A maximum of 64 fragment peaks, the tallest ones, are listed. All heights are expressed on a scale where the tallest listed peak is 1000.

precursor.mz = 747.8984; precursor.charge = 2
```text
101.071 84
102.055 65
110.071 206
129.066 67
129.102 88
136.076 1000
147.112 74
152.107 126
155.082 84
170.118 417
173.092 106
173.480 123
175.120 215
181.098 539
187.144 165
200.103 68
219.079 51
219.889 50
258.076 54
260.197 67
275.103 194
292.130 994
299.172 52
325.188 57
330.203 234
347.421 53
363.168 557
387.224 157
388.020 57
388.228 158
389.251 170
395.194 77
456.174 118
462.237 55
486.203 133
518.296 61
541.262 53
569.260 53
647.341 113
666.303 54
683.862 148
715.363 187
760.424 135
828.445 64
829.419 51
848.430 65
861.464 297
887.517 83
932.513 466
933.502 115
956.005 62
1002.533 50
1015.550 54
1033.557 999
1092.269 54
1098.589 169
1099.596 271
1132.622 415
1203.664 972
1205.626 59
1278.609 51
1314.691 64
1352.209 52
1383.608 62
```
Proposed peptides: {"YQAVTATLEEK[+86.0368]R": 0.90}
Error: +6.5 ppm; Share of listed intensity explained: 62%; Bonds covered: 10 of 11; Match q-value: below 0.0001; Observed mass: 1493.782 Da; Residues the ladder does not order: Y1-Q2
Fragment annotation: 136.076 (Y immonium), 1033.557 (y8), 292.130 (b2), 1203.664 (y10), 363.168 (b3), 932.513 (y7), 1132.622 (y9), 861.464 (y6), 175.120 (y1), 275.103 (b2-NH3), 389.251 (y2), 387.224 (internal-TATL), 760.424 (y5), 647.341 (y4), 173.092 (internal-TA), 155.082 (internal-TA-H2O), 101.071 (Q immonium), 200.103 (internal-QA), 102.055 (E immonium), 1314.691 (y11-NH3), 518.296 (y3), 462.237 (b4), 1015.550 (y8-H2O), 299.172 (internal-QAV)

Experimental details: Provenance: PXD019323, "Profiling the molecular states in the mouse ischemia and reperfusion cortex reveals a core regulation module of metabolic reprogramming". Sample origin: Mus musculus. Proteins were cut into peptides with trypsin. Which instrument and fragmentation? Q Exactive Plus and HCD.